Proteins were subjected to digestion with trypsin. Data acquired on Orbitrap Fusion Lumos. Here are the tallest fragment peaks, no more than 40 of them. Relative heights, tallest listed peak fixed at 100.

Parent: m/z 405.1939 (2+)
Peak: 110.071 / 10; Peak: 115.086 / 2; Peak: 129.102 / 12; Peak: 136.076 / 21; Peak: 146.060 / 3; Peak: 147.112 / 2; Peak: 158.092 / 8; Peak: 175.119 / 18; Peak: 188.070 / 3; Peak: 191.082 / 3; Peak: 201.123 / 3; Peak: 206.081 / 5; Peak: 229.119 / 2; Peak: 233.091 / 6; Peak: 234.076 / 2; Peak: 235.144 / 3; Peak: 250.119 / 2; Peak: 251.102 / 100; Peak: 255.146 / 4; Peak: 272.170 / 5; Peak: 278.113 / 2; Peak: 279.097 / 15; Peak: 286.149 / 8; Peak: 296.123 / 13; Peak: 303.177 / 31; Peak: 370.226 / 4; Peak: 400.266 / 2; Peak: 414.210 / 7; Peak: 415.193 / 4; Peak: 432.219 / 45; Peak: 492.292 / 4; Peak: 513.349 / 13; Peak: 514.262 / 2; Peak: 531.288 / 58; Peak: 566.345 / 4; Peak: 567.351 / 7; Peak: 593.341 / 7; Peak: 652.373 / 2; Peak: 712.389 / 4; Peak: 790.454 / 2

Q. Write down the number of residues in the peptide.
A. It has 7 residues.

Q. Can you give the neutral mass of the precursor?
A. 808.373 Da. Working: subtract the proton mass 1.00728 from the m/z, then multiply by 2.

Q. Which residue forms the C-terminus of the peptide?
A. R = arginine.

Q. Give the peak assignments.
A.
imm. Y 136.076
y1-17 158.092
y1 175.119
internal VE-28 201.123
internal VE 229.119
a2 251.102
b2 279.097
y3-17 286.149
y3 303.177
y4-18 414.210
y4-17 415.193
y4 432.219
y5-17 514.262
y5 531.288

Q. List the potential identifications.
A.
#1 DYVEGAR | very likely, 95%

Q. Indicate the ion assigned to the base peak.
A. mz=251.102; ion=a2; description=the first 2 residues (DY), charge 1+, minus CO

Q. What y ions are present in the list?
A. y1, y3, y4 and y5.

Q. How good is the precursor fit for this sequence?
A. Calculated m/z: 405.1930; error: +2.1 ppm.